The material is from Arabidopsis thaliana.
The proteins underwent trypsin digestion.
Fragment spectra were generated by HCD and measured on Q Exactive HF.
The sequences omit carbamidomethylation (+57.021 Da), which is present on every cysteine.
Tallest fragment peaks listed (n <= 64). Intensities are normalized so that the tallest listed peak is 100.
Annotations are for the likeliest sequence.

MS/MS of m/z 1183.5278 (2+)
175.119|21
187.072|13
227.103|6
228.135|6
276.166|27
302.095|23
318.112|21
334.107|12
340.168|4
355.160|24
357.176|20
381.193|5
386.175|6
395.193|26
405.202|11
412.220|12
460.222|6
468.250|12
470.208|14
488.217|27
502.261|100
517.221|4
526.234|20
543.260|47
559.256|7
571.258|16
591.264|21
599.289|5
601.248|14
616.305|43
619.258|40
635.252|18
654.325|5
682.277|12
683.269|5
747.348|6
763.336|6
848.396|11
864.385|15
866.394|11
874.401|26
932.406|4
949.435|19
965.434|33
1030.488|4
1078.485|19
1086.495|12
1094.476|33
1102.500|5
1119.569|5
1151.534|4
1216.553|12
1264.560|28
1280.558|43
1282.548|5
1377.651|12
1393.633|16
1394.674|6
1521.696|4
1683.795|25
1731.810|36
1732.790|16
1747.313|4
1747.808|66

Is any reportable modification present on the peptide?
Yes - oxidation on M15.

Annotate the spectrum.
502.26 is y4, 1747.81 is y14, 616.31 is y5, 1280.56 is y10, 619.26 is b6, 1094.48 is y9, 965.43 is y8, 488.22 is b5, 276.17 is y2, 874.40 is y14++, 1683.80 is y14-CH4SO, 355.16 is internal PEQ, 318.11 is internal GEM, 591.26 is a6, 175.12 is y1, 357.18 is b4, 1393.63 is y11, 864.39 is y7, 601.25 is b6-H2O, 470.21 is b5-H2O, 187.07 is internal GE, 1086.50 is b10, 1216.55 is y10-CH4SO, 228.14 is b3, 460.22 is a5, 227.10 is internal PE, 763.34 is y6, 654.33 is internal PEQLW, 1521.70 is y12

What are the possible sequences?
GLGEMMPEQLWETTM(+15.99)NPETR
Confidence in the match: firm
Other candidates: none

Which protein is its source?
DNA gyrase subunit B, mitochondrial (GYRBM, Q94BZ7), residues 667 to 686; number of other genes with the same peptide: 4.